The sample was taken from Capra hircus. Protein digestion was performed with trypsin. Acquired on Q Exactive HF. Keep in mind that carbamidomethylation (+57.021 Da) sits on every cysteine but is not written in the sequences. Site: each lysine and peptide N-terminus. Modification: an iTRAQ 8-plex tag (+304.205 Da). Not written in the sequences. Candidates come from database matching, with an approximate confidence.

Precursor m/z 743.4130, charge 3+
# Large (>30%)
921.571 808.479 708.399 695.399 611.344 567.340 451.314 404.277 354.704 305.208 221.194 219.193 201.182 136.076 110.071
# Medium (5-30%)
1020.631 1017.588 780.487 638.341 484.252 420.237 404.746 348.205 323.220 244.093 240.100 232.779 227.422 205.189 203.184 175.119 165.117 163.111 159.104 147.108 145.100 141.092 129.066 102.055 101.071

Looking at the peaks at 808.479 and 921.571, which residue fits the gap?
gap=113.092; residue=leucine or isoleucine (L/I); residue mass=113.084

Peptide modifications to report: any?
None.

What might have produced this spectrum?
VYQLLVNEQEPCK - 0.99

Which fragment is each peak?
101.071 (Q immonium); 102.055 (E immonium); 136.076 (Y immonium); 244.093 (internal NE); 305.208 (cleaved tag); 354.704 (y3++); 404.277 (b1); 451.314 (y1); 567.340 (b2); 611.344 (y2); 695.399 (b3); 708.399 (y3); 780.487 (a4); 808.479 (b4); 921.571 (b5); 1020.631 (b6)

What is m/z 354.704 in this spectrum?
For m/z 354.704, the assignment is y3++: the last 3 residues (PCK), charge 2+.

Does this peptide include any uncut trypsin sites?
Count: 0.

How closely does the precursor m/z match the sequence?
Error in ppm: +1.8 (calculated m/z 743.4117).

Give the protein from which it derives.
Ubiquitin carboxyl-terminal hydrolase 47 (USP47, A0A452E200), residues 1143 to 1155 (shared; other genes: 4).